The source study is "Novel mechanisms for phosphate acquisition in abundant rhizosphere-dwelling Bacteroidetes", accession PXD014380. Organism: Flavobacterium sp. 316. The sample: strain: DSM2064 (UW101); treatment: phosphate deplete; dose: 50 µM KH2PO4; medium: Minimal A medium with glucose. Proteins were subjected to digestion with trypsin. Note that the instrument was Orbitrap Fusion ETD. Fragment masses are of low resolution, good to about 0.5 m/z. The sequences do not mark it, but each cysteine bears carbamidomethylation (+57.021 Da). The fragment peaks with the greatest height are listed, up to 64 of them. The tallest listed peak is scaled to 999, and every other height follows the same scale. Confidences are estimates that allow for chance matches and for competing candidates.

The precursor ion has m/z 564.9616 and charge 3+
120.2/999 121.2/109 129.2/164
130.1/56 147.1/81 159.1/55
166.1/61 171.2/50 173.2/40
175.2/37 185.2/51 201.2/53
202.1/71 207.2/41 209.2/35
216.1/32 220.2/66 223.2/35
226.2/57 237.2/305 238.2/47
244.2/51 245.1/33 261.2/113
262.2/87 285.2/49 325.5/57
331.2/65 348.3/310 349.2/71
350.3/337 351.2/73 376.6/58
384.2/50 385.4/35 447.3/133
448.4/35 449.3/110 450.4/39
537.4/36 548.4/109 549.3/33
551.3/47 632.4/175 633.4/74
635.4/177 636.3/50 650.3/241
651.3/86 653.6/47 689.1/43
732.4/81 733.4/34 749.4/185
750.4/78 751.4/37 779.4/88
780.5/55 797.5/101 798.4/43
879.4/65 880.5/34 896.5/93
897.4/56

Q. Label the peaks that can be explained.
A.
147.1  y1 +K
261.2  y2 +N
348.3  y3 +S
447.3  y4 +V
548.4  y5 +T
635.4  y6 +S
749.4  y7 +N
896.5  y8 +F
237.2  b2 +VH
350.3  b3 +I
449.3  b4 +V
650.3  b6 +NS
129.2  y1-H2O
244.2  y2-NH3
331.2  y3-NH3
732.4  y7-NH3
632.4  b6-H2O
779.4  b7-H2O
209.2  a2
797.5  b7 or y14²⁺
120.2  F immonium
351.2  b3 13C
448.4  y4 13C
450.4  b4 13C
549.3  y5 13C
636.3  y6 13C
651.3  b6 13C
733.4  y7-NH3 13C
750.4  y7 13C
897.4  y8 13C

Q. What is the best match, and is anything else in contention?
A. VHIVNSFFNSTVSNK 99%

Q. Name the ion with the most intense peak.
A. The peak at m/z 120.2 is the ion F immonium, which here means the immonium ion of phenylalanine.

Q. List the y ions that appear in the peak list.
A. y1, y2, y3, y4, y5, y6, y7 and y8.

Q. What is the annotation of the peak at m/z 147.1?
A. The identity of the m/z 147.1 peak is y1: the last residue (K), charge 1+.

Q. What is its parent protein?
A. Pectate lyase (SAMN02927916_1365, A0ABY0LHB7, Flavobacterium anhuiense), residues 270 to 284; the same sequence is also encoded elsewhere (other genes: 2).